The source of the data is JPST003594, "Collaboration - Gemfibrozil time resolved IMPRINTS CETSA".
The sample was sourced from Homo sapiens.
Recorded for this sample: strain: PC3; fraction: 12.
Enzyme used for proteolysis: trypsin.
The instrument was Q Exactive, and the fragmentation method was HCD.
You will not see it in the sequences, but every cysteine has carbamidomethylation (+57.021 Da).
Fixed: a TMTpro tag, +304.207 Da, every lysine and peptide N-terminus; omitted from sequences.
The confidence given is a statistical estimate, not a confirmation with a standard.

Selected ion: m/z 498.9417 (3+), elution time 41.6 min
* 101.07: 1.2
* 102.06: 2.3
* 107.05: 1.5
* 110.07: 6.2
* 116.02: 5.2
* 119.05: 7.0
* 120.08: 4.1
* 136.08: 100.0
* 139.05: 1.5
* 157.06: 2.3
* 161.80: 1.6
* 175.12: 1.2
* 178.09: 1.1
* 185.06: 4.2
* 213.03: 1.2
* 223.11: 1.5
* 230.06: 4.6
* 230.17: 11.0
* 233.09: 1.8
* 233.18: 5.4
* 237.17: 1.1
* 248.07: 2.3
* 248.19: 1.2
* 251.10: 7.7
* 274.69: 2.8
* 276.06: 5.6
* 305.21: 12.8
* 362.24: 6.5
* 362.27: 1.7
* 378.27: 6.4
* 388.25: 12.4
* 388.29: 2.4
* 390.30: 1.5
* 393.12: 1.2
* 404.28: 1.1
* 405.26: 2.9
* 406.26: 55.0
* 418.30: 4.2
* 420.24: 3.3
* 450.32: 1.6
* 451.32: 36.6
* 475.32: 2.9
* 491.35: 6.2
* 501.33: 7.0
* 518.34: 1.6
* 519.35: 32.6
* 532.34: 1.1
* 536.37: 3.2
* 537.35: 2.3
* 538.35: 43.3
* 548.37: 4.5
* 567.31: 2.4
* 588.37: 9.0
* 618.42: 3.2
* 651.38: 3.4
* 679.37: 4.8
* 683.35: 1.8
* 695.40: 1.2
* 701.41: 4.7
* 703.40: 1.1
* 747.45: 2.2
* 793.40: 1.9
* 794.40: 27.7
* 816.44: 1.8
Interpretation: TLCDYSK
Conf.: firm
Alternatives: none close
Formula: C53[13C]14H109N11[15N]4O20S
Precursor mass error: -0.8 ppm
Explained intensity: 72%
Backbone bonds with an ion: 6 of 6
Organism: Homo sapiens
Residues whose order the peaks leave open: none
Annotation:
* 101.07: 1.2 "unknown"
* 102.06: 2.3 "unknown"
* 107.05: 1.5 "unknown"
* 110.07: 6.2 "unknown"
* 116.02: 5.2 "unknown"
* 119.05: 7.0 "unknown"
* 120.08: 4.1 "unknown"
* 136.08: 100.0 "imm(Y)"
* 139.05: 1.5 "unknown"
* 157.06: 2.3 "unknown"
* 161.80: 1.6 "unknown"
* 175.12: 1.2 "unknown"
* 178.09: 1.1 "unknown"
* 185.06: 4.2 "unknown"
* 213.03: 1.2 "unknown"
* 223.11: 1.5 "internal-YS-CO"
* 230.06: 4.6 "unknown"
* 230.17: 11.0 "unknown"
* 233.09: 1.8 "internal-YS-H2O"
* 233.18: 5.4 "unknown"
* 237.17: 1.1 "unknown"
* 248.07: 2.3 "internal-CD-CO"
* 248.19: 1.2 "unknown"
* 251.10: 7.7 "internal-YS"
* 274.69: 2.8 "unknown"
* 276.06: 5.6 "internal-CD"
* 305.21: 12.8 "intact tag"
* 362.24: 6.5 "unknown"
* 362.27: 1.7 "unknown"
* 378.27: 6.4 "a1"
* 388.25: 12.4 "unknown"
* 388.29: 2.4 "unknown"
* 390.30: 1.5 "unknown"
* 393.12: 1.2 "unknown"
* 404.28: 1.1 "unknown"
* 405.26: 2.9 "unknown"
* 406.26: 55.0 "b1"
* 418.30: 4.2 "unknown"
* 420.24: 3.3 "unknown"
* 450.32: 1.6 "unknown"
* 451.32: 36.6 "y1"
* 475.32: 2.9 "unknown"
* 491.35: 6.2 "a2"
* 501.33: 7.0 "b2-H2O"
* 518.34: 1.6 "unknown"
* 519.35: 32.6 "b2"
* 532.34: 1.1 "unknown"
* 536.37: 3.2 "unknown"
* 537.35: 2.3 "unknown"
* 538.35: 43.3 "y2"
* 548.37: 4.5 "unknown"
* 567.31: 2.4 "unknown"
* 588.37: 9.0 "unknown"
* 618.42: 3.2 "unknown"
* 651.38: 3.4 "a3"
* 679.37: 4.8 "b3"
* 683.35: 1.8 "unknown"
* 695.40: 1.2 "unknown"
* 701.41: 4.7 "y3"
* 703.40: 1.1 "unknown"
* 747.45: 2.2 "unknown"
* 793.40: 1.9 "unknown"
* 794.40: 27.7 "b4"
* 816.44: 1.8 "y4"